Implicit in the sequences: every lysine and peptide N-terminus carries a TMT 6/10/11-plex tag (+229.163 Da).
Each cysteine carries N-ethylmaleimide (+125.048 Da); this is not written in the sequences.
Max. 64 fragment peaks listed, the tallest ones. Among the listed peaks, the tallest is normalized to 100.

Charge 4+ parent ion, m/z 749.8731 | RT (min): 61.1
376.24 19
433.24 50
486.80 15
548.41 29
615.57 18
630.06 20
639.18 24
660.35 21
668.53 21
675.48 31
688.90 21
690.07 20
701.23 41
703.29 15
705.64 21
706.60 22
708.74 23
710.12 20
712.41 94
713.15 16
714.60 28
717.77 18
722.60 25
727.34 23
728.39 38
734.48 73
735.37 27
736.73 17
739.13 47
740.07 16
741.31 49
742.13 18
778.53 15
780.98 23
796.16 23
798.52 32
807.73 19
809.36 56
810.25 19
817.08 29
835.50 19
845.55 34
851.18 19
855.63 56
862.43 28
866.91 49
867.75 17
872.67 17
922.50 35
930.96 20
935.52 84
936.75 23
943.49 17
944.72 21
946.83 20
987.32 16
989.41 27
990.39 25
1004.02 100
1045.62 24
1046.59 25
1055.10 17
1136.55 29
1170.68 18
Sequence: unidentified
Observed mass: 2995.463 Da

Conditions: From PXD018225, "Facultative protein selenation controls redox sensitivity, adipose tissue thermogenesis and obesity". The material is from Mus musculus. Proteins were cut into peptides with trypsin. Mass spectrometer LTQ Orbitrap Velos, fragmentation CID. Fragment m/z values are accurate only to about 0.5.